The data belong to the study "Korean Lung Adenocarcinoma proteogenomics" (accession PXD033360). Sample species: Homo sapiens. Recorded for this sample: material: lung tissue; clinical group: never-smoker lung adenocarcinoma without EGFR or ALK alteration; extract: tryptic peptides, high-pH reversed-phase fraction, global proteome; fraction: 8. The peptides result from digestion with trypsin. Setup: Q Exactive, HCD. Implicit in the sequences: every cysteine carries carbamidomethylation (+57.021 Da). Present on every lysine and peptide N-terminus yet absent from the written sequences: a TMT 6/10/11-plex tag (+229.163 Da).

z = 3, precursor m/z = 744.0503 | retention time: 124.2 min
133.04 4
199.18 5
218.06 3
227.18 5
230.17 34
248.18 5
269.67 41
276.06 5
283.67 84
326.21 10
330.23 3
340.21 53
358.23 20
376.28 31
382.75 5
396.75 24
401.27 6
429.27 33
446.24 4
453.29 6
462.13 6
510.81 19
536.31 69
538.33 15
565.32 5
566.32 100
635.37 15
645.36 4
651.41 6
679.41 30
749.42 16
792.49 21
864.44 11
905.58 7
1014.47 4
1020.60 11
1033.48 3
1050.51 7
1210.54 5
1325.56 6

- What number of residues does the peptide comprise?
  The peptide is 15 residues long.

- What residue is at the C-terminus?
  K = lysine.

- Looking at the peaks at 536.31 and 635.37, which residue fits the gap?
  A residue mass of 99.07, that of valine (V), matches the observed gap of 99.06.

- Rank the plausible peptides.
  {"QAHILLDCGEDNVCK": "99%"}

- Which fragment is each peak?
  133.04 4 C(cam) immonium
199.18 5 internal IL-28
218.06 3 internal CG
227.18 5 internal IL
230.17 34 tag ion
248.18 5 none
269.67 41 none
276.06 5 internal DC
283.67 84 b3^2+
326.21 10 none
330.23 3 a1
340.21 53 b4^2+
358.23 20 b1
376.28 31 y1
382.75 5 none
396.75 24 b5^2+
401.27 6 a2
429.27 33 b2
446.24 4 none
453.29 6 b6^2+
462.13 6 internal DCGE
510.81 19 b7^2+
536.31 69 y2
538.33 15 a3
565.32 5 none
566.32 100 b3
635.37 15 y3
645.36 4 none
651.41 6 a4
679.41 30 b4
749.42 16 y4
792.49 21 b5
864.44 11 y5
905.58 7 b6
1014.47 4 none
1020.60 11 b7
1033.48 3 y7-17
1050.51 7 y7
1210.54 5 y8
1325.56 6 y9

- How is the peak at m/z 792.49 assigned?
  m/z 792.49: b5, the first 5 residues (QAHIL), charge 1+.